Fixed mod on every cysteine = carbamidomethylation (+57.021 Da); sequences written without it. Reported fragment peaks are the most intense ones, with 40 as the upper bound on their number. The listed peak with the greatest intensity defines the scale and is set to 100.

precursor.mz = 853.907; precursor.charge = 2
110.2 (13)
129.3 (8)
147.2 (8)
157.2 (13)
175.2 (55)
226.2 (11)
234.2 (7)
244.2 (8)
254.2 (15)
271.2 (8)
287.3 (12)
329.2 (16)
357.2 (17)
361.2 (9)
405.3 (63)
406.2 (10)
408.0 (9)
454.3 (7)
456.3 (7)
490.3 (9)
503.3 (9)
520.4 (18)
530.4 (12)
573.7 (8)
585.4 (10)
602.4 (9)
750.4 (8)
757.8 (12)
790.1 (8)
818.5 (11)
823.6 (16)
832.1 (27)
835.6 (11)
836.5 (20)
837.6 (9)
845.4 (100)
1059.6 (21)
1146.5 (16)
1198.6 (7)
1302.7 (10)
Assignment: RNHTTFTVTEDTER
Posterior probability: 99%
Formula: C70H111N23O27
Calculated monoisotopic mass: 1705.8020 Da
Explained intensity: 38%
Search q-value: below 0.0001
Protein match: Uncharacterized protein (SPN3US_0119, G5DEL2)
Position in protein: 274-287
Stretches of unproven order: R1-N2, H3-T4, T5-V8, T9-E10, T12-E13
Fragment matches: 110.2 H immonium; 129.3 a1; 157.2 y1-H2O; 175.2 y1; 254.2 b2-NH3; 271.2 b2; 287.3 y2-NH3; 405.3 y3; 406.2 y3 isotope; 503.3 y4-NH3; 520.4 y4; 750.4 y6; 1198.6 y10; 1302.7 b11

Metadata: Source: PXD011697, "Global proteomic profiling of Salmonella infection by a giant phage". The sample was prepared from Salmonella phage SPN3US. Recorded for this sample: material: cells; medium: M9CA medium with glucose. The digestion used trypsin. Instrument | Orbitrap Fusion Lumos. Fragments were measured at unit resolution, so match them within 0.5 m/z.